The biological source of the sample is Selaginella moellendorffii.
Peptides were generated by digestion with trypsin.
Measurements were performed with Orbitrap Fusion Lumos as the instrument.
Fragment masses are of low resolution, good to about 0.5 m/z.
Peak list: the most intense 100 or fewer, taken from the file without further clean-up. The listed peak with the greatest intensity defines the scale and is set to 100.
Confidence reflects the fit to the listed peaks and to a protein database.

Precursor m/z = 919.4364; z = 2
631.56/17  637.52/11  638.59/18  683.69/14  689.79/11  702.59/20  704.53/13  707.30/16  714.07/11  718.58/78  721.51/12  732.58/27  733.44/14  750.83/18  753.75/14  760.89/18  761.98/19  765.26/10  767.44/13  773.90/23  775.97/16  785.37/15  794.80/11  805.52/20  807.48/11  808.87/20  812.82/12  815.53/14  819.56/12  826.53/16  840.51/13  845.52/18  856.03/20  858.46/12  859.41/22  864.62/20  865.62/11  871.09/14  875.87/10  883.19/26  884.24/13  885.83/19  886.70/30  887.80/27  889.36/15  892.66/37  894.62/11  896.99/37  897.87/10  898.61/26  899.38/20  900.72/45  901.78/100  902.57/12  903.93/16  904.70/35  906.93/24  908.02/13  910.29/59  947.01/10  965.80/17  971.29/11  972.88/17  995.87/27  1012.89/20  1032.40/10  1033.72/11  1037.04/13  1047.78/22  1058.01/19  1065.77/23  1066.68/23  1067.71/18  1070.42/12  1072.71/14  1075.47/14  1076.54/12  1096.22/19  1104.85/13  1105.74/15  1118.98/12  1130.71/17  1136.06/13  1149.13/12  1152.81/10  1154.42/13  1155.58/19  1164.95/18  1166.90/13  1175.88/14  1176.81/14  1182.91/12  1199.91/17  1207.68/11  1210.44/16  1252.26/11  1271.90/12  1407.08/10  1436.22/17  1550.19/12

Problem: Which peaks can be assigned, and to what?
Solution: y6 631.56 | y7 +A 702.59 | y9 +LA 886.70 | y10 +M(+15.99) 1033.72 | y11 +A 1104.85 | y12 +A 1175.88 | y14^2+ +PY 718.58 | b8 805.52 | b12 1207.68 | p-18^2+ 910.29

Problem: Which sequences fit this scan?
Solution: DEASPYAAM(+15.99)LAAQDVAAK
Certainty: 99%
Runners-up: none

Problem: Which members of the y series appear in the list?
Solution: y6, y7, y9, y10, y11, y12 and y14.

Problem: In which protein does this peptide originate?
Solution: 40S ribosomal protein S14 (SELMODRAFT_183051, D8SVD4), residues 67 to 84.

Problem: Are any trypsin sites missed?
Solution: Count: 0.

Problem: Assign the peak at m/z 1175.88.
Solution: m/z: 1175.88 | Ion: y12 | Description: the last 12 residues (AAMLAAQDVAAK), charge 1+